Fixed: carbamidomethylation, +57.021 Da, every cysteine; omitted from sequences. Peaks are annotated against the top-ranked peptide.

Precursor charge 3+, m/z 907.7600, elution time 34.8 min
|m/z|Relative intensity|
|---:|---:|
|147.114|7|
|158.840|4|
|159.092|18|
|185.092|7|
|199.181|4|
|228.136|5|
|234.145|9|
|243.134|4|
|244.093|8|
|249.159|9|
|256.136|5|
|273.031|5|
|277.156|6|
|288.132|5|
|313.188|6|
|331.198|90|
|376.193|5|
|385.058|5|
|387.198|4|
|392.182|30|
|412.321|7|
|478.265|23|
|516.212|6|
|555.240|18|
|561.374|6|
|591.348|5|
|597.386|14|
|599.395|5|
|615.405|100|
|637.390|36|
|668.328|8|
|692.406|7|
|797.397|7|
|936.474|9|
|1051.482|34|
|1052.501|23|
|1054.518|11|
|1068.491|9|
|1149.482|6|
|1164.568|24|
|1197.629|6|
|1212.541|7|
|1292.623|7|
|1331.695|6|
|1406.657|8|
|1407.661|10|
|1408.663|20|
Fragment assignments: 331.20 y3 | 1051.48 y9 | 392.18 b3 | 1164.57 y10 | 478.27 y4 | 555.24 b4 | 159.09 imm(W) | 1407.66 y12 | 234.15 y2 | 1068.49 b8-H2O | 249.16 a2 | 936.47 y8 | 244.09 int. DQ | 668.33 b5 | 1292.62 y11 | 185.09 int. PS | 692.41 y6 | 147.11 y1 | 277.16 b2 | 313.19 y3-H2O | 288.13 int. TW | 591.35 y5
Candidate: YIDYLMTWVQ[Deamidated]DQLDDETLFPSK (confidence 65%); or YIDYLMTWVQDQ[Deamidated]LDDETLFPSK (confidence 25%); or YIDYLMTWVQDQLDDETLFPSK via the M+1 peak (confidence 10%)
Measured neutral mass: 2720.258 Da

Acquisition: The sample was sourced from Homo sapiens. The sample: strain: HEK293T; material: virus-like particles; genotype: GAG-unrelated bait (control). The proteins were cleaved with trypsin. For these spectra the fragmentation method was HCD.